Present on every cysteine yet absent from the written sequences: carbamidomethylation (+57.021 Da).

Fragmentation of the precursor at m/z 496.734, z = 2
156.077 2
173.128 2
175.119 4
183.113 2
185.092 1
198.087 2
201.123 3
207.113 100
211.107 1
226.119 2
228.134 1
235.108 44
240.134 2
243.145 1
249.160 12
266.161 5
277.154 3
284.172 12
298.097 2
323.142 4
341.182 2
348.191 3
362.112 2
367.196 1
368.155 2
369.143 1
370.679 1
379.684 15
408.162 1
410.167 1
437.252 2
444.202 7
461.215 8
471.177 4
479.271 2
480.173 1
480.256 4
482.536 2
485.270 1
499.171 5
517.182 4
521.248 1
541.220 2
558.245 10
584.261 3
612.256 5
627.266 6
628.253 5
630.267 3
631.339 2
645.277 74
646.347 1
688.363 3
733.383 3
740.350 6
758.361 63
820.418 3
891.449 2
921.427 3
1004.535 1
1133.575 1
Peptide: AYISNCHK
Est. probability: 0.99
Modifications: only the fixed ones; Intensity explained: 84%; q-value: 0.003; Protein match: Serine-protein kinase ATM (ATM, Q13315); Protein positions: 1391-1398; Species: Homo sapiens; Stretches of unproven order: H7-K8
Explained peaks: [(284.172, "y(2)"), (444.202, "y(3)"), (558.245, "y(4)"), (645.277, "y(5)"), (323.142, "y(5)(2+)"), (758.361, "y(6)"), (379.684, "y(6)(2+)"), (921.427, "y(7)"), (461.215, "y(7)(2+)"), (235.108, "b(2)"), (348.191, "b(3)"), (266.161, "y(2)-H2O"), (541.220, "y(4)-NH3"), (627.266, "y(5)-H2O"), (628.253, "y(5)-NH3"), (740.350, "y(6)-H2O"), (370.679, "y(6)-H2O(2+)"), (207.113, "a(2)"), (173.128, "internal IS-CO"), (183.113, "internal IS-H2O"), (201.123, "internal IS"), (249.160, "internal YI-CO"), (277.154, "internal YI"), (298.097, "internal CH"), (362.112, "internal SNC"), (499.171, "internal SNCH")]

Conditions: The specimen is from Homo sapiens. MRN (Expi293F) with 80 bp dsDNA, ATP and ATM crosslinked with BS3, SDS-PAGE, in-gel trypsin digestion, C18 StageTips; EASY-nLC 1200 55 cm C18 column, Orbitrap Exploris 480 DDA top10, stepped HCD; xiSEARCH crosslink search. Sample details: material: purified recombinant MRN complex with ATM and DNA; strain: Expi293F (expression host); treatment: BS3 crosslinking with 80 bp dsDNA, ATP and ATM; extract: in-gel trypsin digest. The protease used was trypsin. MS/MS acquired on Orbitrap Exploris 480. Fragments with a clear isotope pattern were recalculated as singly charged ions.